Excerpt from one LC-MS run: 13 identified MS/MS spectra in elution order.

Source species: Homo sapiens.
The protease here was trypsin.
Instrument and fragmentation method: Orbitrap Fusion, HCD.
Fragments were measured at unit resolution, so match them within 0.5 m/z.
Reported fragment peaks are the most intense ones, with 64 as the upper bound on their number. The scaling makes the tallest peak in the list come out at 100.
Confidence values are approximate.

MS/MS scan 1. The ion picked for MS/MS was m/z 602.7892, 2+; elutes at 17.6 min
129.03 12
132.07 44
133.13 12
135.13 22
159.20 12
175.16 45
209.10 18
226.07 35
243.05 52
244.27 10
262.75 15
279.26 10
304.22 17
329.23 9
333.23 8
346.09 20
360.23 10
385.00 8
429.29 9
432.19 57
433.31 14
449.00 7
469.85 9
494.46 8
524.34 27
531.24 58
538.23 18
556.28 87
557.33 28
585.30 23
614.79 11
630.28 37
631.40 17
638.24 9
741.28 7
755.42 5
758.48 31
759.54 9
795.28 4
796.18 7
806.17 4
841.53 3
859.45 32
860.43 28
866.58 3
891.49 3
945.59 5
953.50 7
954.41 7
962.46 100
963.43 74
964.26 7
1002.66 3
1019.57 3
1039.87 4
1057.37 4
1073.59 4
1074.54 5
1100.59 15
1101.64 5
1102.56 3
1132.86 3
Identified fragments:
m/z 962.46: y8
m/z 963.43: y8+i
m/z 531.24: y4
m/z 432.19: y3
m/z 243.05: b2
m/z 175.16: y1
m/z 630.28: y5
m/z 226.07: b2-NH3
m/z 859.45: y7
m/z 758.48: y6
m/z 346.09: b3
m/z 304.22: y2
m/z 631.40: y5+i
m/z 433.31: y3+i
m/z 759.54: y6+i
m/z 741.28: y6-NH3
m/z 755.42: b7-H2O
m/z 1073.59: y9-NH3
m/z 841.53: y7-H2O
Call: NQCTQVVQER
Est. probability: 90%
Neutral mass: 1203.564 Da

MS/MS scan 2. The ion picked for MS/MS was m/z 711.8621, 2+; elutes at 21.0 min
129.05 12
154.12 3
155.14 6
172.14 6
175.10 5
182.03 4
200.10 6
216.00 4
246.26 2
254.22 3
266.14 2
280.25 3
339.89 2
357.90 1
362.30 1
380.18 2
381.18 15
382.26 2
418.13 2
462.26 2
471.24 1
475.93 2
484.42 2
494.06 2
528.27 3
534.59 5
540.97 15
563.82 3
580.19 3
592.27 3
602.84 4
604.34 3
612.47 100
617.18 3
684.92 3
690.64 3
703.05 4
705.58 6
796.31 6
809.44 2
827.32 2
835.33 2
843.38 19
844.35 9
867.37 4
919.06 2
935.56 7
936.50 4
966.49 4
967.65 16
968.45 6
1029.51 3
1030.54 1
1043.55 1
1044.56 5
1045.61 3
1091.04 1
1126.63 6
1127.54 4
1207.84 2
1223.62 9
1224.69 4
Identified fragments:
m/z 612.47: y13^2
m/z 843.38: y9
m/z 844.35: y9+i
m/z 1223.62: y13
m/z 200.10: b2
m/z 1126.63: y12
m/z 172.14: a2
m/z 175.10: y1
m/z 1224.69: y13+i
m/z 182.03: b2-H2O
m/z 580.19: b6
m/z 1029.51: y11
m/z 604.34: y6
m/z 563.82: y12^2
m/z 280.25: b3-NH3
m/z 462.26: y4
Call: AKPPADPAAAASPCR
Est. probability: 90%
Neutral mass: 1421.710 Da

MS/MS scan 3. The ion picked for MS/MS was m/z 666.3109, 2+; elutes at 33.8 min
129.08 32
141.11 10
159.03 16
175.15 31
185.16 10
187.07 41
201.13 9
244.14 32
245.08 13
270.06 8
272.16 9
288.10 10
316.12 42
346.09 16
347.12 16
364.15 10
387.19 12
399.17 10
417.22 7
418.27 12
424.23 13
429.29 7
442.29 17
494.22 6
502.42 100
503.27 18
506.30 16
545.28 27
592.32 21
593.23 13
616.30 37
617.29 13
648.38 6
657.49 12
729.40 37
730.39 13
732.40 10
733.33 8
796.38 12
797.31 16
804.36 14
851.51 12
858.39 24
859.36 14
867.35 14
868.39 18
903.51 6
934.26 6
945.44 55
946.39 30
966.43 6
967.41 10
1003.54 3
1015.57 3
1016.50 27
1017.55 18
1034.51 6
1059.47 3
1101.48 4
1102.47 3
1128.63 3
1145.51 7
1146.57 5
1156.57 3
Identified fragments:
m/z 945.44: y9
m/z 316.12: b3
m/z 187.07: b2
m/z 729.40: y7
m/z 616.30: y6
m/z 129.08: y1-H2O
m/z 244.14: y2
m/z 946.39: y9+i
m/z 545.28: y5
m/z 1016.50: y10
m/z 858.39: y8
m/z 1017.55: y10+i
m/z 442.29: y4
m/z 159.03: a2
m/z 859.36: y8+i
m/z 424.23: y4-H2O
m/z 617.29: y6+i
m/z 730.39: y7+i
m/z 387.19: b4
m/z 657.49: precursor-H2O^2
m/z 288.10: a3
m/z 1145.51: y11
m/z 1146.57: y11+i
m/z 1128.63: y11-NH3
Call: ADEASELACPTPK
Est. probability: 90%
Neutral mass: 1330.607 Da

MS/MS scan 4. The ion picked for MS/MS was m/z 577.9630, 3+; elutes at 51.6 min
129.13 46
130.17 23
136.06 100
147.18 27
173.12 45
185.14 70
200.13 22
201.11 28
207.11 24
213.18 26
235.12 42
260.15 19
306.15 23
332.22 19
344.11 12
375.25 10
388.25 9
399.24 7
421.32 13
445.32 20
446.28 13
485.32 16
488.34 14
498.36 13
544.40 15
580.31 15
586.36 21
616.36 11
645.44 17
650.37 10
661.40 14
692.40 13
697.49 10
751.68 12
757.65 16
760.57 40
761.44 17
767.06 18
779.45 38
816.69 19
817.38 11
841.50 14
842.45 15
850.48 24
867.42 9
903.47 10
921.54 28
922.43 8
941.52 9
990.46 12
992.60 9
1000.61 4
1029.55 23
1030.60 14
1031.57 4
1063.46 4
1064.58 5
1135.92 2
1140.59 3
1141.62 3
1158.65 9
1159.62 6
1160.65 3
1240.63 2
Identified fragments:
m/z 185.14: a2
m/z 129.13: y1-H2O
m/z 760.57: y13^2
m/z 147.18: y1
m/z 213.18: b2
m/z 1029.55: y9
m/z 445.32: y4
m/z 332.22: y3
m/z 645.44: y11^2
m/z 580.31: y10^2
m/z 544.40: y5
m/z 1030.60: y9+i
m/z 841.50: y7-NH3
m/z 344.11: y9^3
m/z 817.38: y14^2
m/z 1158.65: y10
m/z 1159.62: y10+i
m/z 1141.62: y10-NH3
m/z 1140.59: y10-H2O
Call: VLDDMEGNQWVLGKK
Est. probability: 99%
Error: +0.6 ppm; Intensity explained: 34%; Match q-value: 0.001; Neutral mass: 1730.867 Da; Order not fixed by the main ion series: G7-W10, G13-K14

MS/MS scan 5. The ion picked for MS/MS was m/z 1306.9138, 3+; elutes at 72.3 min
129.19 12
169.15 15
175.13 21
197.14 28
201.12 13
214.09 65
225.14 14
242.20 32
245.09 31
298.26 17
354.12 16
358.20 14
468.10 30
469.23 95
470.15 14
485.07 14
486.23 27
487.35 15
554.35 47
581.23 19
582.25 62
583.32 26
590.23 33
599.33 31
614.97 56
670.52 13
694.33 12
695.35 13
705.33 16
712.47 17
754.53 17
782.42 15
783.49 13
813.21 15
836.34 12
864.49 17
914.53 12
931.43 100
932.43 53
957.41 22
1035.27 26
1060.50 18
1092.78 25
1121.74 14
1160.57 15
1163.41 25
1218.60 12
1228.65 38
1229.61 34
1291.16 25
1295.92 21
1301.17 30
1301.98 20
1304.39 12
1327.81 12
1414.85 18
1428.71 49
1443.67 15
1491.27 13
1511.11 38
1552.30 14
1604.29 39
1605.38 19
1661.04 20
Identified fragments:
m/z 931.43: y8
m/z 469.23: b4-NH3
m/z 214.09: a2
m/z 582.25: b5-NH3
m/z 614.97: y11^2
m/z 932.43: y8+i
m/z 1428.71: y28^2
m/z 1604.29: y31^2
m/z 1228.65: y11
m/z 1229.61: y11+i
m/z 590.23: y5
m/z 242.20: b2
m/z 245.09: y2-NH3
m/z 599.33: b5
m/z 1301.17: precursor-H2O^3
m/z 486.23: b4
m/z 583.32: b5-NH3+i
m/z 175.13: y1
m/z 1661.04: y32^2
m/z 581.23: b5-H2O
m/z 1060.50: y9
m/z 712.47: b6
m/z 354.12: b3-NH3
m/z 705.33: y6
m/z 782.42: b7-NH3
m/z 470.15: b4-NH3+i
m/z 225.14: b2-NH3
m/z 695.35: b6-NH3
m/z 914.53: y8-NH3
m/z 694.33: b6-H2O
m/z 1327.81: y26^2
Call: QLEDILSTYCVDNNQGGPGEDGAQGEPAEPEDAEKSR
Est. probability: 90%
Neutral mass: 3917.720 Da

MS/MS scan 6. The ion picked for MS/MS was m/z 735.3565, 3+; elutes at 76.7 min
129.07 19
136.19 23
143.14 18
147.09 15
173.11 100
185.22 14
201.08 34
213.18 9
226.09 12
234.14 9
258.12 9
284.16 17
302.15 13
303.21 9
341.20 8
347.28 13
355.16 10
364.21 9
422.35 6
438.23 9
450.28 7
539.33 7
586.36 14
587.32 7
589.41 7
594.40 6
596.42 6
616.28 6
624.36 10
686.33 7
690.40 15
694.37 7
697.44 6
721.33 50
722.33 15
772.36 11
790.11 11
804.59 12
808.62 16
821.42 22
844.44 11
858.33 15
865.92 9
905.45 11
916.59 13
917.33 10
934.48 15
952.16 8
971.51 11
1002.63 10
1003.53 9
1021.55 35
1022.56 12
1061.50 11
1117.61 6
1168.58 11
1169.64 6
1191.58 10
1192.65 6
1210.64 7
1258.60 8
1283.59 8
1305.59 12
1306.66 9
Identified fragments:
m/z 173.11: a2
m/z 721.33: y5
m/z 201.08: b2
m/z 136.19: Y immonium
m/z 129.07: y1-H2O
m/z 284.16: b3-H2O
m/z 808.62: y12^2
m/z 722.33: y5+i
m/z 858.33: y6
m/z 147.09: y1
m/z 302.15: b3
m/z 916.59: y14^2
m/z 1305.59: y10
m/z 971.51: y7
m/z 624.36: y4
m/z 355.16: b4-H2O
m/z 1191.58: y9
m/z 1002.63: y16^2
m/z 1306.66: y10+i
m/z 258.12: y2-NH3
m/z 438.23: y3
m/z 865.92: y13^2
m/z 952.16: y15^2
m/z 450.28: b8^2
m/z 539.33: y12^3
m/z 589.41: b6
m/z 1117.61: y8-NH3
m/z 1192.65: y9+i
m/z 596.42: y9^2
Call: SLTATDFYNGYLHPWYQK
Est. probability: 99%
Error: +4.6 ppm; Intensity explained: 56%; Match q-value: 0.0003; Neutral mass: 2203.048 Da; Order not fixed by the main ion series: S1-L2, F7-Y8, G10-Y11, Y16-Q17

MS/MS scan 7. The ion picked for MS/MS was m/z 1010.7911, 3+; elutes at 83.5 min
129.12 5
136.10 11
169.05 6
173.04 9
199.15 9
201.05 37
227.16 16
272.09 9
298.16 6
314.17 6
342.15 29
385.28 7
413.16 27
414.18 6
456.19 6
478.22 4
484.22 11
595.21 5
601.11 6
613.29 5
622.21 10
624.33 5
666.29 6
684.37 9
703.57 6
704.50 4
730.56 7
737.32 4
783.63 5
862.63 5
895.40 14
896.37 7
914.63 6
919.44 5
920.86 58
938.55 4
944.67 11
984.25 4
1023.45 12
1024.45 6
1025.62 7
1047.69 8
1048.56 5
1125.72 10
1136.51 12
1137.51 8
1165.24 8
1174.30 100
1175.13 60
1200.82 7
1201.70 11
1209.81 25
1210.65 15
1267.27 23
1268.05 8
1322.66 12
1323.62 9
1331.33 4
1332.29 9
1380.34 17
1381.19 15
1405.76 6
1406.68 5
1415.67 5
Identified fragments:
m/z 1174.30: y21^2
m/z 920.86: y25^3
m/z 201.05: b2
m/z 1209.81: y22^2
m/z 1267.27: y23^2
m/z 1380.34: y25^2
m/z 895.40: y9
m/z 1322.66: y12
m/z 1136.51: y11
m/z 1023.45: y10
m/z 136.10: Y immonium
m/z 1125.72: y20^2
m/z 622.21: y6
m/z 173.04: a2
m/z 684.37: b7
m/z 272.09: b3
m/z 1323.62: y12+i
m/z 1047.69: y18^2
m/z 1165.24: y21-H2O^2
m/z 1137.51: y11+i
m/z 896.37: y9+i
m/z 730.56: y13^2
m/z 666.29: b7-H2O
m/z 1024.45: y10+i
m/z 595.21: b6-H2O
m/z 862.63: y15^2
m/z 1415.67: y26^2
m/z 613.29: b6
m/z 737.32: y7
Call: AEAPEDAPGVQELYTHWLQGTDSECAGR
Est. probability: 90%
Neutral mass: 3029.351 Da

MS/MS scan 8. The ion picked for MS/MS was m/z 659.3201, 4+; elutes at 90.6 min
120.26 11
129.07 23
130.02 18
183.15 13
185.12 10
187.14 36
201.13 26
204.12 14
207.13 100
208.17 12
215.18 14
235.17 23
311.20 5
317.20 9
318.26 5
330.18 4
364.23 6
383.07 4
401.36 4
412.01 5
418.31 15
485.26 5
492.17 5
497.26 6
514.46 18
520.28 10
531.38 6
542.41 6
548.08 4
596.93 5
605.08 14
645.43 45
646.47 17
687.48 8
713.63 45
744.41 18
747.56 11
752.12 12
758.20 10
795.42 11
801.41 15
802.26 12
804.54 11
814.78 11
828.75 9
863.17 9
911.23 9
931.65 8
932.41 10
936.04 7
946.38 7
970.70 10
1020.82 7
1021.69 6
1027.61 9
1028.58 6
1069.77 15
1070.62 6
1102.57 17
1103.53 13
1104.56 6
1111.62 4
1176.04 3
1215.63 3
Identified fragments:
m/z 207.13: a2
m/z 713.63: y18^3
m/z 645.43: y6
m/z 187.14: y2-NH3
m/z 235.17: b2
m/z 129.07: y1-H2O
m/z 514.46: y9^2
m/z 744.41: y7
m/z 646.47: y6+i
m/z 1069.77: y18^2
m/z 418.31: y4
m/z 204.12: y2
m/z 804.54: b13^2
m/z 970.70: y16^2
m/z 1027.61: y9
m/z 863.17: y14^2
m/z 317.20: y3
m/z 531.38: y5
m/z 1028.58: y9+i
m/z 497.26: b4
m/z 364.23: b3-H2O
m/z 401.36: y4-NH3
Call: SFFDPTSQHRDWCPWVNITLGK
Est. probability: 90%
Neutral mass: 2633.251 Da

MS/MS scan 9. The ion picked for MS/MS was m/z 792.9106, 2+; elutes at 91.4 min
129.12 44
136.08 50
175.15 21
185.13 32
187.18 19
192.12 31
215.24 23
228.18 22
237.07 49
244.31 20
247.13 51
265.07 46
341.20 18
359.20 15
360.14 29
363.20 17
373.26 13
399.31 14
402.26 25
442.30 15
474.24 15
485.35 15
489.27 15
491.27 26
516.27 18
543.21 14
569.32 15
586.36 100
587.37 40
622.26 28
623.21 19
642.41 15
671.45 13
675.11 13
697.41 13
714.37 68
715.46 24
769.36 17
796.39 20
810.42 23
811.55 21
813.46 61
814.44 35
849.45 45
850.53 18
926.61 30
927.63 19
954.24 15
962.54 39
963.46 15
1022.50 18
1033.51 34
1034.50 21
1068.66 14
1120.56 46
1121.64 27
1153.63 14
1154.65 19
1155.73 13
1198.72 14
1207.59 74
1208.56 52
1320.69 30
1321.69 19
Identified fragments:
m/z 1207.59: y11
m/z 1208.56: y11+i
m/z 247.13: b2-H2O
m/z 237.07: a2
m/z 1120.56: y10
m/z 265.07: b2
m/z 849.45: y7
m/z 129.12: y1-H2O
m/z 962.54: y8
m/z 1033.51: y9
m/z 1320.69: y12
m/z 360.14: b3-H2O
m/z 622.26: y5
m/z 1121.64: y10+i
m/z 491.27: y4
m/z 1034.50: y9+i
m/z 1321.69: y12+i
m/z 850.53: y7+i
m/z 363.20: y3
m/z 474.24: y4-NH3
Call: YTISSALNLMQICK
Est. probability: 90%
Neutral mass: 1583.807 Da

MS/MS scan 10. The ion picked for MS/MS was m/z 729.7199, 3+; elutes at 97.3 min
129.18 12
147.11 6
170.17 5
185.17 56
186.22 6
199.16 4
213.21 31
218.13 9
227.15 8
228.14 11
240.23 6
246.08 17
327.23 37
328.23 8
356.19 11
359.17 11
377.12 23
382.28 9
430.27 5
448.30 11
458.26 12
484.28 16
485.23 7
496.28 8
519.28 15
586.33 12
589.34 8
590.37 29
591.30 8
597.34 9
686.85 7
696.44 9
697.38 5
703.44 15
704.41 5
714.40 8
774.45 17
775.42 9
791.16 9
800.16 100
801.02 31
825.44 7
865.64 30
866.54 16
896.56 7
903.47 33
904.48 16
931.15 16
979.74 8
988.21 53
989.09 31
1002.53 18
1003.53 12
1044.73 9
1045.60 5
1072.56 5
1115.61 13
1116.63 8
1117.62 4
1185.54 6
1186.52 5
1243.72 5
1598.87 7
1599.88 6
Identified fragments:
m/z 800.16: y15^2
m/z 185.17: a2
m/z 988.21: y18^2
m/z 327.23: b3
m/z 903.47: y9
m/z 213.21: b2
m/z 865.64: y16^2
m/z 590.37: y6
m/z 377.12: y3
m/z 1002.53: y10
m/z 774.45: y8
m/z 904.48: y9+i
m/z 931.15: y17^2
m/z 703.44: y7
m/z 519.28: y5
m/z 1115.61: y11
m/z 458.26: b4
m/z 129.18: y1-H2O
m/z 1003.53: y10+i
m/z 448.30: y4
m/z 359.17: y3-H2O
m/z 1044.73: y19^2
m/z 791.16: y15-H2O^2 or b14-NH3^2
m/z 775.42: y8+i
m/z 1116.63: y11+i
m/z 589.34: b5
m/z 591.30: y6+i
m/z 1598.87: y15
m/z 686.85: y13^2
m/z 1599.88: y15+i
m/z 1185.54: b10
m/z 147.11: y1
m/z 1072.56: b9
m/z 1243.72: y12
m/z 704.41: y7+i
m/z 1186.52: b10+i
Call: VLNMMPEEKLVEALAAATEK
Est. probability: 99%
Error: +2.4 ppm; Intensity explained: 70%; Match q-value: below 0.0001; Neutral mass: 2186.138 Da; Order not fixed by the main ion series: P6-E7, T18-E19

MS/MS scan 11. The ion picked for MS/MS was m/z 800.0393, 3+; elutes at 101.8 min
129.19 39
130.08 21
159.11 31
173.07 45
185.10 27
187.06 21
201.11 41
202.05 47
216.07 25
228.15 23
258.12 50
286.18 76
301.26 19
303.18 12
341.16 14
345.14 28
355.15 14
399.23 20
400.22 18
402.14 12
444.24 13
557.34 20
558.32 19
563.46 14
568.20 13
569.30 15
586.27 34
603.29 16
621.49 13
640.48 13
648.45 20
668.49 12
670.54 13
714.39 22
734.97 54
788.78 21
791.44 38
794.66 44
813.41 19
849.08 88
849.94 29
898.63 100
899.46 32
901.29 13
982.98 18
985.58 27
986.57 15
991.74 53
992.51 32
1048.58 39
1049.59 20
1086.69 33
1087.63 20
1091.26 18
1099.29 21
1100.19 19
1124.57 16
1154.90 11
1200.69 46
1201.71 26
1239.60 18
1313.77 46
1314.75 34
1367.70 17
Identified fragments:
m/z 898.63: y15^2
m/z 849.08: y14^2
m/z 734.97: y12^2
m/z 991.74: y16^2
m/z 202.05: b2
m/z 129.19: y1-H2O
m/z 1048.58: y17^2
m/z 791.44: y13^2
m/z 586.27: b5-NH3
m/z 159.11: W immonium
m/z 185.10: b2-NH3
m/z 1099.29: y18^2
m/z 399.23: b4-H2O
m/z 648.45: y5
m/z 1239.60: y10
m/z 1367.70: y11
m/z 1124.57: y9
m/z 603.29: b5
m/z 303.18: b3
Call: SNTNWVDITQDFEEACRELK
Est. probability: 90%
Neutral mass: 2397.096 Da

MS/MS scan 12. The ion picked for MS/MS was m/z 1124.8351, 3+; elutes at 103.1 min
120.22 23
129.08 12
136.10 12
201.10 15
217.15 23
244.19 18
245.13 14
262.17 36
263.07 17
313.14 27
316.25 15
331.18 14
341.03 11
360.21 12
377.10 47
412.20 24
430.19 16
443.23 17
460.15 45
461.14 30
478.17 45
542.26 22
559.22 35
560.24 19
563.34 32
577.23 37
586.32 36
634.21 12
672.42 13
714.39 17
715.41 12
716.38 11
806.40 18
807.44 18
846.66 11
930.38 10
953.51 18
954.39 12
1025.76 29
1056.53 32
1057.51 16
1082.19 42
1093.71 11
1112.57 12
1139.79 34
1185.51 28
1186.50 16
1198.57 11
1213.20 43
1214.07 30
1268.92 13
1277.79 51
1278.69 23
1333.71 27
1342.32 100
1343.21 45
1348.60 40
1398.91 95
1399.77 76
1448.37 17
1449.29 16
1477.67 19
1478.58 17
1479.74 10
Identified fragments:
m/z 1342.32: y22^2
m/z 1398.91: y23^2
m/z 1277.79: y21^2
m/z 377.10: b3
m/z 478.17: b4
m/z 460.15: b4-H2O
m/z 1213.20: y20^2
m/z 1082.19: y18^2
m/z 1348.60: y11
m/z 577.23: b5
m/z 262.17: b2
m/z 559.22: b5-H2O
m/z 1139.79: y19^2
m/z 563.34: y4
m/z 1056.53: y9
m/z 1025.76: y17^2
m/z 1185.51: y10
m/z 1477.67: y12
m/z 244.19: y2
m/z 806.40: y7
m/z 953.51: y8
m/z 1448.37: y24^2
m/z 1478.58: y12+i
m/z 1186.50: y10+i
m/z 1057.51: y9+i
m/z 672.42: b6-H2O
m/z 129.08: y1-H2O
m/z 136.10: Y immonium
m/z 954.39: y8+i
m/z 846.66: y14^2
m/z 930.38: b8-H2O
Call: FNDTVIEEFDLNDETLEYECFGGEYRPK
Est. probability: 90%
Neutral mass: 3371.483 Da

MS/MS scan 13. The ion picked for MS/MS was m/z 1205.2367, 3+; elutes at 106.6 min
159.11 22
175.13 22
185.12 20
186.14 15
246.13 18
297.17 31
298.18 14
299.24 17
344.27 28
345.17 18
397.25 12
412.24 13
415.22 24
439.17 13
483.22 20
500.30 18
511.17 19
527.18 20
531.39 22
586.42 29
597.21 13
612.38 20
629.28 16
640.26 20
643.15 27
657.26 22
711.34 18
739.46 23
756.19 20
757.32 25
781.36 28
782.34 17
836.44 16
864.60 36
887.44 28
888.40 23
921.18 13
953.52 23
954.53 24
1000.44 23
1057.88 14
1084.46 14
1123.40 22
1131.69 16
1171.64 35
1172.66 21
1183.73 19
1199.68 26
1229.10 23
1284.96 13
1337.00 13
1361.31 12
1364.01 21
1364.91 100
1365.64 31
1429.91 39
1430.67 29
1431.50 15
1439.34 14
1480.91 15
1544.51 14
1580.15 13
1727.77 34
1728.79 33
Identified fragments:
m/z 1429.91: y25^2
m/z 864.60: y16^2
m/z 1171.64: y10
m/z 1727.77: y16
m/z 1728.79: y16+i
m/z 586.42: y10^2
m/z 887.44: b9
m/z 781.36: y6
m/z 953.52: y8
m/z 739.46: b8-NH3
m/z 159.11: W immonium
m/z 1123.40: y20^2
m/z 175.13: y1
m/z 531.39: y4
m/z 657.26: b7 or y18^3
m/z 1364.01: y24^2
m/z 1172.66: y10+i
m/z 185.12: b2
m/z 640.26: b7-NH3
m/z 511.17: b6-NH3
m/z 1183.73: b12
m/z 500.30: a6
m/z 246.13: y2
m/z 782.34: y6+i
m/z 629.28: a7
m/z 1084.46: y9
m/z 921.18: y17^2
m/z 439.17: b5-H2O
Call: IAGTNAEVMPAQWEFQIGPCEGISMGDHLWVAR
Est. probability: 90%
Neutral mass: 3612.688 Da